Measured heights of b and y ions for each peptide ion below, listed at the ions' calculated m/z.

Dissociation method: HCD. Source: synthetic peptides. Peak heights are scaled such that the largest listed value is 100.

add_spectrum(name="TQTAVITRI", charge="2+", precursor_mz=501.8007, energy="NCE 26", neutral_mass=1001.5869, Mz=np.array([132.10, 230.11, 288.20, 301.21, 331.16, 336.72, 387.25, 389.25, 402.20, 436.25, 451.28, 501.27, 502.33, 601.40, 614.35, 672.44, 715.40, 773.49, 901.55]), relInt=np.array([1, 54, 2, 1, 11, 1, 1, 9, 5, 3, 2, 3, 27, 25, 1, 32, 1, 100, 1]), annotation=["y1", "b2", "y2", "y5++", "b3", "y6++", "y7++", "y3", "b4", "b8++", "y8++", "b5", "y4", "y5", "b6", "y6", "b7", "y7", "y8"])

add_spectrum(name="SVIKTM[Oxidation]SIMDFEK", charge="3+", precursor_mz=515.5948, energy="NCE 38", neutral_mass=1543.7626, Mz=np.array([147.11, 187.11, 276.16, 423.22, 538.25, 623.30, 669.29, 679.84, 782.38, 869.41, 1016.44, 1117.49]), relInt=np.array([100, 63, 36, 58, 49, 36, 79, 7, 5, 33, 6, 30]), annotation=["y1", "b2", "y2", "y3", "y4", "y10++", "y5", "y11++", "y6", "y7", "y8", "y9"])

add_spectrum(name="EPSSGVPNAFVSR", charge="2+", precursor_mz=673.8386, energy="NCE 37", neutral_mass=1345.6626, Mz=np.array([175.12, 227.10, 262.15, 314.13, 361.22, 395.71, 401.17, 458.19, 508.29, 557.26, 579.32, 609.32, 693.37, 790.42, 889.49, 946.51, 1033.54, 1120.57, 1217.63]), relInt=np.array([5, 1, 5, 1, 4, 4, 1, 1, 4, 1, 5, 1, 6, 100, 4, 11, 6, 9, 1]), annotation=["y1", "b2", "y2", "b3", "y3", "y7++", "b4", "b5", "y4", "b6", "y5", "y12++", "y6", "y7", "y8", "y9", "y10", "y11", "y12"])

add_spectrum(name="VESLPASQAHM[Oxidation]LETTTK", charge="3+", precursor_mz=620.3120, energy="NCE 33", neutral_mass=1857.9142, Mz=np.array([147.11, 229.12, 248.16, 316.15, 349.21, 450.26, 488.74, 524.26, 579.30, 584.28, 588.29, 631.81, 640.82, 667.32, 684.36, 692.38, 715.85, 772.39, 815.91, 839.42, 880.43, 976.48, 1047.51, 1175.57, 1262.60, 1333.64, 1430.69]), relInt=np.array([9, 58, 12, 32, 8, 11, 2, 1, 6, 1, 1, 16, 1, 10, 38, 8, 100, 6, 12, 9, 3, 12, 8, 2, 4, 3, 4]), annotation=["y1", "b2", "y2", "b3", "y3", "y4", "y8++", "y9++", "y5", "b11++", "y10++", "y11++", "b12++", "y12++", "b7", "y6", "y13++", "y14++", "y15++", "y7", "y16++", "y8", "y9", "y10", "y11", "y12", "y13"])

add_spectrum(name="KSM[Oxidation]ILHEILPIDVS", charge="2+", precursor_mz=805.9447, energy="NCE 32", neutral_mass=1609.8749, Mz=np.array([106.05, 205.12, 216.13, 320.15, 363.17, 428.22, 433.23, 476.25, 484.77, 530.28, 541.31, 589.34, 589.83, 643.37, 646.38, 703.89, 726.40, 753.42, 855.44, 968.52, 1022.55, 1081.61, 1135.64, 1178.66, 1291.74, 1406.77]), relInt=np.array([1, 12, 1, 2, 2, 72, 1, 8, 68, 47, 58, 10, 37, 7, 7, 54, 12, 5, 24, 41, 2, 100, 1, 1, 3, 9]), annotation=["y1", "y2", "b2", "y3", "b3", "b7++", "y4", "b4", "b8++", "y5", "b9++", "b5", "b10++", "y6", "b11++", "b12++", "b6", "b13++", "b7", "b8", "y9", "b9", "y10", "b10", "b11", "b12"])

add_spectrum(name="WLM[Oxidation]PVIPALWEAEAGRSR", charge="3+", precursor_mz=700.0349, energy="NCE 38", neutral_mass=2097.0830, Mz=np.array([175.12, 262.15, 273.66, 300.17, 338.18, 373.70, 447.21, 531.26, 546.31, 587.80, 623.32, 671.85, 728.39, 746.39, 777.92, 826.45, 875.43, 899.97, 1061.51, 1342.69]), relInt=np.array([22, 8, 6, 22, 3, 7, 9, 3, 8, 3, 2, 100, 28, 11, 10, 72, 9, 2, 10, 18]), annotation=["y1", "y2", "y5++", "b2", "y6++", "y7++", "b3", "y9++", "y5", "y10++", "y11++", "y12++", "y13++", "y7", "y14++", "y15++", "y8", "y16++", "y9", "y12"])

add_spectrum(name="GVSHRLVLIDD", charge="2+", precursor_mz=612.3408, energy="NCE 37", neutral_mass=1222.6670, Mz=np.array([134.04, 157.10, 244.13, 249.07, 269.15, 325.69, 362.16, 375.22, 381.19, 431.77, 488.31, 537.29, 545.82, 650.37, 749.44, 843.49, 862.53, 975.61, 980.55, 1067.58, 1090.64]), relInt=np.array([26, 20, 3, 47, 17, 62, 6, 97, 7, 49, 4, 26, 5, 31, 76, 8, 100, 9, 5, 16, 4]), annotation=["y1", "b2", "b3", "y2", "b5++", "b6++", "y3", "b7++", "b4", "b8++", "b9++", "b5", "b10++", "b6", "b7", "y7", "b8", "b9", "y8", "y9", "b10"])

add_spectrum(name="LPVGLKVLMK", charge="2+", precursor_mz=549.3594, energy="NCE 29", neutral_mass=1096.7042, Mz=np.array([147.11, 211.14, 278.15, 367.23, 444.29, 492.82, 788.51, 887.57, 951.61]), relInt=np.array([29, 13, 4, 3, 4, 100, 31, 21, 3]), annotation=["y1", "b2", "y2", "b4", "y8++", "y9++", "y7", "y8", "b9"])